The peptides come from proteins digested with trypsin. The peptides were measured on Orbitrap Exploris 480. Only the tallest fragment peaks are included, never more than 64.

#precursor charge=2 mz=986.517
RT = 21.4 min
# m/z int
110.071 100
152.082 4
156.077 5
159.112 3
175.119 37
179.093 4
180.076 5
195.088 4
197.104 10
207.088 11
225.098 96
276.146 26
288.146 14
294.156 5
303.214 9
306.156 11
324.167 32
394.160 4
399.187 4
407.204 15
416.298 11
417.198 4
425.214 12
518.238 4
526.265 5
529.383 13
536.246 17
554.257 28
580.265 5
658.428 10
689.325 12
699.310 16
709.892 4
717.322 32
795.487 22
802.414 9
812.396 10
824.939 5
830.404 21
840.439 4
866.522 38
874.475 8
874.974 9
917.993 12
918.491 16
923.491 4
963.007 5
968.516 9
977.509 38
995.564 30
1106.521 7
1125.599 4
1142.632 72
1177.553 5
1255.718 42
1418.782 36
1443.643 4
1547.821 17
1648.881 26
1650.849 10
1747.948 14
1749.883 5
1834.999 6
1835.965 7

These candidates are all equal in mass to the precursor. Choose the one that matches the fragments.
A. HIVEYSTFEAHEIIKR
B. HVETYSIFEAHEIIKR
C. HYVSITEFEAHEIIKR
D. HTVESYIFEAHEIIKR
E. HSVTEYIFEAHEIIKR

E, i.e. HSVTEYIFEAHEIIKR.

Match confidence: 99%
Fragment assignments: imm(H) = 110.071; b2 = 225.098; y9 = 1142.632; y10 = 1255.718; parent-H2O²⁺ = 977.509; y7 = 866.522; y1 = 175.119; y11 = 1418.782; b6 = 717.322; b3 = 324.167; y8 = 995.564; b5 = 554.257; y13 = 1648.881; y6 = 795.487; b7 = 830.404; b5-H2O = 536.246; y12 = 1547.821; b6-H2O = 699.310; y15²⁺ isotope = 918.491; b4-H2O = 407.204; y14 = 1747.948; y4 = 529.383; a6 = 689.325; y15²⁺ = 917.993; b4 = 425.214; b3-H2O = 306.156; b2-H2O = 207.088; y3 = 416.298; a2 = 197.104; y5 = 658.428; b7-H2O = 812.396; y14²⁺ isotope = 874.974; y2 = 303.214; a7 = 802.414; y14²⁺ = 874.475; b9 = 1106.521; y13²⁺ = 824.939; b10 = 1177.553; a5 = 526.265; TEY internal = 394.160; y9-NH3 = 1125.599; SVTE internal = 417.198; b12 = 1443.643; y11²⁺ = 709.892